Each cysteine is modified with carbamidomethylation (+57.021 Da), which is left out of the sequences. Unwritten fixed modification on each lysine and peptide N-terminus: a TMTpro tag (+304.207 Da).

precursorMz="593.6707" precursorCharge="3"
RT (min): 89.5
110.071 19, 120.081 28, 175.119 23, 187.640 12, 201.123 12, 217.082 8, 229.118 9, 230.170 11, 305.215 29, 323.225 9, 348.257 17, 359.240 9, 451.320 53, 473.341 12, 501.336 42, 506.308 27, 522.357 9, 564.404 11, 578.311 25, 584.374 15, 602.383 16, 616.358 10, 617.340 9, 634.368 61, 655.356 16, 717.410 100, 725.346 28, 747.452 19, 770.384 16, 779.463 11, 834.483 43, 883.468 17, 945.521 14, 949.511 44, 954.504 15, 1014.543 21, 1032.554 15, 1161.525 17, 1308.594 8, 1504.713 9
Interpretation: PVTDLDSIQFALR
Chance of being right: 0.99
Modified residues: only the fixed ones
Formula: C74[13C]7H132N18[15N]2O24
Theoretical neutral mass: 1777.9899 Da
Bond coverage: 10 of 12
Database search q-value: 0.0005
Protein: V-type proton ATPase 116 kDa subunit a 1 (Atp6v0a1, P25286)
Residues: 326-338
Organism: Rattus norvegicus
Neutral mass: 1777.990 Da
Termini: one end was not made by the enzyme
Order not fixed by the main ion series: P1-V2, A11-L12
Matched peaks:
y1 175.119
y3 359.240
y4 506.308
y5 634.368
y6 747.452
y7 834.483
y8 949.511
b2 501.336
b3 602.383
b4 717.410
b6 945.521
b7 1032.554
y5-NH3 617.340
b3-H2O 584.374
b7-H2O 1014.543
a2 473.341
int VT 201.123
int TD 217.082
int DL 229.118
imm F 120.081
cleaved tag 305.215

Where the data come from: The biological source of the sample is Rattus norvegicus. Sample conditions: material: hippocampus; time: aged (70 weeks old at start); tmt mix: ethanol gavage and water gavage rats; fraction: 4. The proteins had been digested by trypsin. The instrument used was Q Exactive HF.